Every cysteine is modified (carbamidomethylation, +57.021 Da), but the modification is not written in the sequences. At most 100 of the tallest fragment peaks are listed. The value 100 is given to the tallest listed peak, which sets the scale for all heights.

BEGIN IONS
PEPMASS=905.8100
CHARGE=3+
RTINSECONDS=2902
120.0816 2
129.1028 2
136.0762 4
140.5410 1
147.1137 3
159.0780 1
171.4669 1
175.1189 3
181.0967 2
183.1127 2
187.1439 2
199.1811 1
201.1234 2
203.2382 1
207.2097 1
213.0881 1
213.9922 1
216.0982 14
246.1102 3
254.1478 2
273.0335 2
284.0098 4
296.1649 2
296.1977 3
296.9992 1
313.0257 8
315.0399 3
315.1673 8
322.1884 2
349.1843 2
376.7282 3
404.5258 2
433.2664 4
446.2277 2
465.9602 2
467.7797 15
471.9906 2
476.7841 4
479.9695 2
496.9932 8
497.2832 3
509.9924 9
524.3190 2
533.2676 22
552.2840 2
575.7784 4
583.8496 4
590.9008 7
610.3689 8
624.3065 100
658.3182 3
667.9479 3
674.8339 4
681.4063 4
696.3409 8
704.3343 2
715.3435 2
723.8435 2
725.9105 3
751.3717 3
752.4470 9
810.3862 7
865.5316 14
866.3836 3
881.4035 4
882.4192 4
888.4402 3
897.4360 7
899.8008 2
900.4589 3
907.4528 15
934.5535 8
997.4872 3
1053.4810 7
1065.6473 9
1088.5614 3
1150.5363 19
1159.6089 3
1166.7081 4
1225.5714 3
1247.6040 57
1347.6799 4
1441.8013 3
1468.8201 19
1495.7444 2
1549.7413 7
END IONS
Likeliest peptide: RTPAALAALSLTGSGTPPTAANYPSSSR
How sure: 99%
Other possibilities: none close
Bond coverage: 18 of 27
Protein match: Serine/arginine repetitive matrix protein 2 (SRRM2, Q9UQ35)
Observed mass: 2714.408 Da
Stretches of unproven order: R1-A5, G13-G15, T19-A20, P24-S25
Annotated peaks:
  136.0762 immonium Y
  159.0780 int(TG)
  175.1189 y1
  183.1127 int(LS-H2O)
  201.1234 int(LS)
  246.1102 int(TGS)
  349.1843 y3
  376.7282 b8++
  433.2664 b9++
  467.7797 b10-H2O++
  476.7841 b10++
  497.2832 b5
  524.3190 b11-H2O++
  533.2676 y5
  575.7784 y11++
  583.8496 b12++
  610.3689 b6
  624.3065 y12++
  674.8339 y13++
  681.4063 b7
  696.3409 y6
  725.9105 b16-H2O++
  752.4470 b8
  810.3862 y7
  865.5316 b9
  881.4035 y8
  882.4192 y18++
  899.8008 prec-H2O+++
  934.5535 b10-H2O
  1053.4810 y10
  1065.6473 b11
  1150.5363 y11
  1166.7081 b12
  1247.6040 y12
  1468.8201 b16
  1549.7413 y16

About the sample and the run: The origin of the sample is Homo sapiens. Fragmentation type: HCD.